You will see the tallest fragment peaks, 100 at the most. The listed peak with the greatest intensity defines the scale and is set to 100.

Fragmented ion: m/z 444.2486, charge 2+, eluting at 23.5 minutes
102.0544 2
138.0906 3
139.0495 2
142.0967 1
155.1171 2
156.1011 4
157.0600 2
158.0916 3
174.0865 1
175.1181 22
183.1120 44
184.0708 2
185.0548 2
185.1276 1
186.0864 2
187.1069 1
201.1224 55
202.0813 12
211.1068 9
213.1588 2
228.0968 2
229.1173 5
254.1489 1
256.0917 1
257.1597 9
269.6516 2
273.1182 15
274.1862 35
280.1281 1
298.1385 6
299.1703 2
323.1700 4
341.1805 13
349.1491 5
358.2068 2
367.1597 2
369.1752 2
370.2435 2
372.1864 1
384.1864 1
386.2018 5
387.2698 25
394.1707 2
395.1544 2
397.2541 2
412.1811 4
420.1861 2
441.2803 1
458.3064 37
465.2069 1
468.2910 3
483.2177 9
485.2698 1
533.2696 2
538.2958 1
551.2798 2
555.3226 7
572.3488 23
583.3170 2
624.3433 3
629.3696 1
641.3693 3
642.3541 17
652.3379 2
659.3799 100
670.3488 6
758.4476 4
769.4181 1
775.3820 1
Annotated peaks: [(175.1181, "y1 +R"), (274.1862, "y2 +V"), (387.2698, "y3 +I"), (458.3064, "y4 +A"), (572.3488, "y5 +N"), (659.3799, "y6 +S"), (758.4476, "y7 +V"), (229.1173, "b2 +Q[+0.9840]V"), (158.0916, "y1-NH3"), (257.1597, "y2-NH3"), (370.2435, "y3-NH3"), (441.2803, "y4-NH3"), (555.3226, "y5-NH3"), (641.3693, "y6-H2O"), (642.3541, "y6-NH3"), (211.1068, "b2-H2O"), (298.1385, "b3-H2O"), (412.1811, "b4-H2O"), (483.2177, "b5-H2O"), (102.0544, "a1"), (201.1224, "a2"), (174.0865, "int. SN-CO"), (184.0708, "int. SN-H2O"), (185.1276, "int. AI"), (186.0864, "int. NA"), (187.1069, "int. VS"), (202.0813, "int. SN"), (213.1588, "int. IV"), (273.1182, "int. SNA"), (299.1703, "int. NAI"), (372.1864, "int. VSNA"), (386.2018, "int. SNAI")]
Proposed sequence: Q[+0.9840]VSNAIVR
Estimated probability: 99%
Mods: deamidation on Q1 | Elemental formula: C37H66N12O13 | Monoisotopic mass: 886.4872 Da | Mass error: -5.2 ppm | Matched intensity: 77% | Protein: Myeloperoxidase (Mpo, P11247) | Protein positions: 203-210 | Measured neutral mass: 886.483 Da

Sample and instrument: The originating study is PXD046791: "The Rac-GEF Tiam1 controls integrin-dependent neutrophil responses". The sample under study is from Mus musculus. Sample details: material: neutrophils; treatment: fMLP; bait GST-Rac1-G15A; extract: GST-Rac1-G15A pull-down, high-pH reversed-phase fractions. Proteolytic enzyme: trypsin. Instrument and fragmentation method: Orbitrap Fusion Lumos, HCD.